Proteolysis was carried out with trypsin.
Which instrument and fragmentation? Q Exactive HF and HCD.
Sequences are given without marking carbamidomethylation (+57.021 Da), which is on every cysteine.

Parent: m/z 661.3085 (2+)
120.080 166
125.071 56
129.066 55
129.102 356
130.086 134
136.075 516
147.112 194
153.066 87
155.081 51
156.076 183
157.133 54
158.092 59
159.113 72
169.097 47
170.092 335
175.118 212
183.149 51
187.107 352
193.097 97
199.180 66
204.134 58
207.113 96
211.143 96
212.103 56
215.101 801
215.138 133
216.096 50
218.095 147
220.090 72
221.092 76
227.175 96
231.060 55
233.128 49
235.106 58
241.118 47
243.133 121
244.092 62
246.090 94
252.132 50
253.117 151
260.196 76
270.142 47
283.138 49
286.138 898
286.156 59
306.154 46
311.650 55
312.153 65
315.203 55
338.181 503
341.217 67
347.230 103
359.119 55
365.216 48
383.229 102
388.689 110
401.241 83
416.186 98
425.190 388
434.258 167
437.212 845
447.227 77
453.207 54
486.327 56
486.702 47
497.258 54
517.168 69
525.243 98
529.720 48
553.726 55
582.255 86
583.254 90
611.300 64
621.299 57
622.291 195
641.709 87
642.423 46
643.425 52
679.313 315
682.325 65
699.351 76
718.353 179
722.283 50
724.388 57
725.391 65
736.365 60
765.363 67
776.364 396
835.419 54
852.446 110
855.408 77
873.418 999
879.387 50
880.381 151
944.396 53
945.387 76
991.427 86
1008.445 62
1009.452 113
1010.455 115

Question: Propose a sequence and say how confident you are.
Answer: DVAYPPGPPSNAH
Estimated probability: 0.99
Next best: nothing close

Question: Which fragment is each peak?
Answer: 136.075 Imm-Y, 155.081 internal PG, 156.076 y1, 187.107 a2, 207.113 internal AY-CO, 215.101 b2, 235.106 internal AY, 252.132 internal PPG, 286.138 b3, 311.650 y6 2+, 388.689 y8 2+, 437.212 y9 2+, 525.243 y5, 622.291 y6, 679.313 y7, 776.364 y8, 855.408 y9-H2O, 873.418 y9

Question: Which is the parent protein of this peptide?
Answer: Titin (Ttn, A2ASS6), residues 22457 to 22469.

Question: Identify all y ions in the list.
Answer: y1, y5, y6, y7, y8 and y9.

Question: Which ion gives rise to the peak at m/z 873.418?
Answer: It is y9 at m/z 873.418: the last 9 residues (PPGPPSNAH), charge 1+.